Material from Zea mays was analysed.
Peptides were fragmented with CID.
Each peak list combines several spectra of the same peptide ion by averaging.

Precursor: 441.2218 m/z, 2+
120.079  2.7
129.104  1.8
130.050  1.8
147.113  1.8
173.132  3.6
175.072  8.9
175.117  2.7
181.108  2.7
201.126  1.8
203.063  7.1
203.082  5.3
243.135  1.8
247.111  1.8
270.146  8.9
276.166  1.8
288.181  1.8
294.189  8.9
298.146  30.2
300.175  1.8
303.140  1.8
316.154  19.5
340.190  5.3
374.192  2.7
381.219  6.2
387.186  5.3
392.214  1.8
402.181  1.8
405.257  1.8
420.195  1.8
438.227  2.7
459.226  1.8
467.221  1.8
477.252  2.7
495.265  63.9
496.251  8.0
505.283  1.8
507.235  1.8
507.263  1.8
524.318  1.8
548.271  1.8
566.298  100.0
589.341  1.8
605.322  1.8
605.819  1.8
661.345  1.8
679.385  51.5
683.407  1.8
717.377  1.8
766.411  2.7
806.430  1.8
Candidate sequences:
1) DSLAGGSFK - 0.99
Modified residues: none | Theoretical neutral mass: 880.4290 Da | Share of listed intensity explained: 82% | Order not shown by the fragments: none
Peak assignments: 566.298 y6 | 495.265 y5 | 679.385 y7 | 298.146 b3-H2O | 316.154 b3 | 294.189 y2 | 175.072 a2 | 203.063 b2 | 381.219 y3 | 340.190 y7²⁺ | 387.186 b4 | 173.132 SL-CO internal | 120.079 imm F | 438.227 y4 | 477.252 y5-H2O | 766.411 y8 | 129.104 y1-H2O | 147.113 y1 | 201.126 SL internal | 548.271 y6-H2O | 661.345 y7-H2O